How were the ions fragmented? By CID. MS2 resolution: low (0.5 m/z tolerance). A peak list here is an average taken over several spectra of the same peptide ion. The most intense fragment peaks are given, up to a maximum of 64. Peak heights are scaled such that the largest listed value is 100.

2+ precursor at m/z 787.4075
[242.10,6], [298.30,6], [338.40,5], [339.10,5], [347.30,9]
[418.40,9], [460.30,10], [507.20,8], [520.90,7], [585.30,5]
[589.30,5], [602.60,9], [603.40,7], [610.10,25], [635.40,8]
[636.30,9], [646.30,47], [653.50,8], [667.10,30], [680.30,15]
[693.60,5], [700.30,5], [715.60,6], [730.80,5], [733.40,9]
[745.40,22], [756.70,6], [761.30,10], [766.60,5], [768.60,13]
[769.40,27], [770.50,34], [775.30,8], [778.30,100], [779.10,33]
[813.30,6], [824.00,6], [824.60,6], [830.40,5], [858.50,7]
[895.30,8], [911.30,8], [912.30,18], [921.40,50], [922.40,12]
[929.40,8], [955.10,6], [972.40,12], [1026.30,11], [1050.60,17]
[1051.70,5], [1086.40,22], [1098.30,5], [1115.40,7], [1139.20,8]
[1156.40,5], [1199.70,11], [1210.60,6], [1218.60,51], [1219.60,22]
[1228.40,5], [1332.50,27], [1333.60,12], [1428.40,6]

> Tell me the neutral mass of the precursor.
Computed: 1572.800 Da. Method: (m/z − 1.00728) × 2.

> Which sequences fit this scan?
  QLNPAEGMMAIATVK	0.99

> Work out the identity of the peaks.
* 242.10 = b2
* 339.10 = b3-17
* 347.30 = y3
* 418.40 = y4
* 507.20 = b5-17
* 585.30 = y6-17
* 602.60 = y6
* 610.10 = y12^2
* 635.40 = b6-18
* 636.30 = b6-17
* 653.50 = b6
* 667.10 = y13^2
* 733.40 = y7
* 778.30 = parent-18^2
* 813.30 = a8
* 921.40 = y9
* 922.40 = y9 13C
* 972.40 = b9
* 1026.30 = b10-17
* 1050.60 = y10
* 1051.70 = y10 13C
* 1156.40 = b11
* 1210.60 = b12-17
* 1218.60 = y12
* 1219.60 = y12 13C
* 1332.50 = y13
* 1333.60 = y13 13C

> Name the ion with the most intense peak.
m/z: 778.30 | Ion: parent-18^2 | Description: the whole peptide after loss of water

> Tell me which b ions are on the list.
b2, b6, b9 and b11.

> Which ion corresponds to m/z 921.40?
Ion y9 is the peak at m/z 921.40: the last 9 residues (GMMAIATVK), charge 1+.

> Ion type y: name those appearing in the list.
y3, y4, y6, y7, y9, y10, y12 and y13.